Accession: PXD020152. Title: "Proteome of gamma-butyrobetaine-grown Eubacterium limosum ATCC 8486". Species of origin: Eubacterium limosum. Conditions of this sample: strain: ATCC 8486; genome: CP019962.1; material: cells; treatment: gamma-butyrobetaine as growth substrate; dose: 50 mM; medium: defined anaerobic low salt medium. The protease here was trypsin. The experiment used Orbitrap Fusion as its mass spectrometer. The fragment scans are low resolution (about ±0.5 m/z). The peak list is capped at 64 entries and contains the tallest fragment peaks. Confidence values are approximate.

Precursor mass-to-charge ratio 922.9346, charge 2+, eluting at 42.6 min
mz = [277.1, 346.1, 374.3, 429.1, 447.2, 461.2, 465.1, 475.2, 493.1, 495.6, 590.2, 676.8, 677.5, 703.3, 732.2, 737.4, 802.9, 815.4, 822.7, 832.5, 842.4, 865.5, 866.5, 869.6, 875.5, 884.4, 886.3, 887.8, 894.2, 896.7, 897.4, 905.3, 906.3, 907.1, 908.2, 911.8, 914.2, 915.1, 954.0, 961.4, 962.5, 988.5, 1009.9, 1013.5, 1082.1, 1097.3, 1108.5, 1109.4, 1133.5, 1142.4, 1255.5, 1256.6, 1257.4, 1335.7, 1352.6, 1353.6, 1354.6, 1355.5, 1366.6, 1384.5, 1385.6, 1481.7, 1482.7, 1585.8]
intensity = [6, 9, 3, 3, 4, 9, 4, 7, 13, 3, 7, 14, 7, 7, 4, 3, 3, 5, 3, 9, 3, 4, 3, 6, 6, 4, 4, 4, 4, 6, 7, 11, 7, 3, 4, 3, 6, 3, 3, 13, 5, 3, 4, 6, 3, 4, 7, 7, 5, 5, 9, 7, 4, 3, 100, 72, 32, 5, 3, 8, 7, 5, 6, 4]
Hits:
#1 N[Deamidated]TFEPFFEEIESNLK 0.98
Modifications: deamidation on N1; Monoisotopic mass: 1843.8516 Da; Error: +1.6 ppm; Cleavages seen: 9 of 14; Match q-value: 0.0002; Protein: Flavodoxin (B2M23_10150, A0AAC9W3B5); Protein's organism: Eubacterium limosum; Neutral mass: 1843.855 Da; Order taken from the database: T2-F3, P5-F6, I10-E11, N13-K15
Ions assigned:
346.1  b3-H2O
374.3  y3
461.2  y4
465.1  a4
475.2  b4-H2O
493.1  b4
676.8  y11++
703.3  y6
737.4  b6
832.5  y7
865.5  y14++
884.4  b7
961.4  y8
962.5  y8 isotope
1013.5  b8
1108.5  y9
1142.4  b9
1255.5  b10 or y10
1335.7  y11-NH3
1352.6  y11
1353.6  y11 isotope
1366.6  b11-H2O
1384.5  b11
1385.6  b11 isotope
1481.7  y12
1482.7  y12 isotope